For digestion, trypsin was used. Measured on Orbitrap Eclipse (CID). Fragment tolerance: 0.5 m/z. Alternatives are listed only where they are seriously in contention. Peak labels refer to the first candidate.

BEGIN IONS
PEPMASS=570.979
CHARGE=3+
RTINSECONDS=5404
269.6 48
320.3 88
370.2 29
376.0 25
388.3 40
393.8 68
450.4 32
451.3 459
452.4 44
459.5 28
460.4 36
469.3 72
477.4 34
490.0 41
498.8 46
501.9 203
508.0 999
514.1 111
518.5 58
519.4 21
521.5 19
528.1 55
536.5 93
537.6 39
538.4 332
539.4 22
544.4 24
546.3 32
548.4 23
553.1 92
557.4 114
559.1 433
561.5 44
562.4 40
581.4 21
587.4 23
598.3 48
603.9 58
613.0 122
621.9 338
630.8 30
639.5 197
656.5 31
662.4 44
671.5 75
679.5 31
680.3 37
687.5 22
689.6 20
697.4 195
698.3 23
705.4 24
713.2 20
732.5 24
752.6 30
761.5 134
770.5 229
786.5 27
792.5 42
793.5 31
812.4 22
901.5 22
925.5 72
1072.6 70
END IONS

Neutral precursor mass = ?
1709.915 Da, where the mass equals 3 times (m/z − 1.00728).

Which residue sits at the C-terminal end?
Lysine, symbol K.

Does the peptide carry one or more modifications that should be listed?
The answer is yes: a TMTpro tag on K13.

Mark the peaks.
ion	m/z
y1 +K(+304.21)	451.3
y2 +S	538.4
y3 +T	639.5
y3++	320.3
y4 +F	786.5
y4++	393.8
y6++ +DL	508.0
y7++ +V	557.4
y8++ +E	621.9
y9++ +V	671.5
y11++ +PT	770.5
b4	370.2
b5 +V	469.3
b6 +E	598.3
b7 +V	697.4
b8 +D	812.4
b9 +L	925.5
b10 +F	1072.6
b11++ +T	587.4
b12++ +S	630.8
y8-H2O++	613.0
y11-H2O++	761.5
y1 isotope	452.4
y2 isotope	539.4
b7 isotope	698.3

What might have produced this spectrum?
GNPTVEVDLFTSK(+304.21)
P(correct): 0.99

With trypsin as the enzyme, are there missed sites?
No missed cleavages.

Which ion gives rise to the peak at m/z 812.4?
Identity of m/z 812.4: b8 - the first 8 residues (GNPTVEVD), charge 1+.

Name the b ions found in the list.
b4, b5, b6, b7, b8, b9, b10, b11 and b12.